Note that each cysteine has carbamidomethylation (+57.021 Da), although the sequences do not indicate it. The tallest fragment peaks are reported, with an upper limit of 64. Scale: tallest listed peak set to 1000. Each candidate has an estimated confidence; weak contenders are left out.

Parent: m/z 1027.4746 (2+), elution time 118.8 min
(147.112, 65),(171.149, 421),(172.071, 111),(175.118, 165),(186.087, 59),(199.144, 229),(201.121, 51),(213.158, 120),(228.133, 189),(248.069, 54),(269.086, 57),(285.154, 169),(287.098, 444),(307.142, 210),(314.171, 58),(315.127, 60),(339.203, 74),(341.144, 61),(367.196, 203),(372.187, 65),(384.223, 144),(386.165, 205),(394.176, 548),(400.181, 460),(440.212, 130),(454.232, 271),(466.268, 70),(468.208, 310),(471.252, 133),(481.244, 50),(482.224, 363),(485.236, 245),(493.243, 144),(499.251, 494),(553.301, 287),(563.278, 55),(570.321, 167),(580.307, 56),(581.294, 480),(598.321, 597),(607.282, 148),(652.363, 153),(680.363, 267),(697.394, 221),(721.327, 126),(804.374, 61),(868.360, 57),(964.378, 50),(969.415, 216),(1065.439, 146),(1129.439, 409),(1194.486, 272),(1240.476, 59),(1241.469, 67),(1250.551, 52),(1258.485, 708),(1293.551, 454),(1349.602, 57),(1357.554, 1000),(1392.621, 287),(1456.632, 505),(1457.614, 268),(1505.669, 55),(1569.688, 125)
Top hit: VVDGNLVVECTM[+15.9949]NNVSCK [99%]
Modified residues: oxidation on M12
Formula: C82H140N24O31S3
Share of listed intensity explained: 76%
Cleavages seen: 15 of 17
Protein match: Fatty acid binding protein 4 (LOC100223994, H0ZN48)
Protein positions: 109-126
Protein's organism: Taeniopygia guttata
Measured neutral mass: 2052.935 Da
Stretches of unproven order: G4-N5
Explained peaks:
* 147.112 = y(1)+
* 307.142 = y(2)+
* 394.176 = y(3)+
* 493.243 = y(4)+
* 607.282 = y(5)+
* 721.327 = y(6)+
* 868.360 = y(7)+
* 969.415 = y(8)+
* 1129.439 = y(9)+
* 1258.485 = y(10)+
* 1357.554 = y(11)+
* 1456.632 = y(12)+
* 1569.688 = y(13)+
* 199.144 = b(2)+
* 314.171 = b(3)+
* 485.236 = b(5)+
* 598.321 = b(6)+
* 697.394 = b(7)+
* 1065.439 = y(9)-CH4SO+
* 1194.486 = y(10)-CH4SO+
* 1240.476 = y(10)-H2O+
* 1241.469 = y(10)-NH3+
* 1293.551 = y(11)-CH4SO+
* 1392.621 = y(12)-CH4SO+
* 468.208 = b(5)-NH3+
* 580.307 = b(6)-H2O+
* 581.294 = b(6)-NH3+
* 680.363 = b(7)-NH3+
* 171.149 = a(2)+
* 570.321 = a(6)+
* 172.071 = GN internal
* 213.158 = LV internal
* 228.133 = NL internal
* 248.069 = SC internal
* 285.154 = GNL internal
* 287.098 = DGN internal
* 384.223 = GNLV internal
* 386.165 = VDGN internal
* 400.181 = DGNL internal

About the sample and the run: Organism: Taeniopygia guttata. Proteolysis: trypsin. Instrument: Q Exactive (fragmentation by HCD).